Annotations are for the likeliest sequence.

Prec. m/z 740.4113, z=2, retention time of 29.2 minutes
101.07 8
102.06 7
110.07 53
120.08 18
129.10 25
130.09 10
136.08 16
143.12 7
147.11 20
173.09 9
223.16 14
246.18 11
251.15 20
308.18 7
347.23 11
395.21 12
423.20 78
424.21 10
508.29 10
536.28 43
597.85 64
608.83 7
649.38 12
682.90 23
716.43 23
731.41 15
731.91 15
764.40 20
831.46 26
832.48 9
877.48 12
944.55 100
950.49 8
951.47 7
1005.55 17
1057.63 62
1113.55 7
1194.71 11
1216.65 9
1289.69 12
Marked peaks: 147.11 [y1 +K]; 246.18 [y2 +V]; 347.23 [y3 +T]; 716.43 [y6 +LQQ]; 831.46 [y7 +D]; 944.55 [y8 +I]; 1057.63 [y9 +I]; 1194.71 [y10 +H]; 597.85 [y10^2]; 682.90 [y12^2 +GI]; 423.20 [b4]; 536.28 [b5 +I]; 649.38 [b6 +I]; 764.40 [b7 +D]; 877.48 [b8 +L]; 1005.55 [b9 +Q]; 129.10 [y1-H2O]; 130.09 [y1-NH3]; 1216.65 [b11-H2O]; 608.83 [b11-H2O^2]; 395.21 [a4]; 508.29 [a5]; 731.41 [parent-H2O^2]; 731.91 [parent-NH3^2]; 223.16 [IH-CO internal]; 251.15 [IH internal]; 308.18 [GIH internal]; 101.07 [Q immonium]; 110.07 [H immonium]
Best match: N[Deamidated]GIHIIDLQQTVK (good)
Formula: C65H110N18O21 | Monoisotopic mass: 1478.8093 Da | Intensity explained: 87% | Bonds covered: 11 of 12 | Measured neutral mass: 1478.808 Da

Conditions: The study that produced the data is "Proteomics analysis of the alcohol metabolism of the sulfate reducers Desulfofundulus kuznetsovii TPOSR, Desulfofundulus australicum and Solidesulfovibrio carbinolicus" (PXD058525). The digest was prepared with trypsin. Instrument: Orbitrap Exploris 480 (fragmentation by HCD).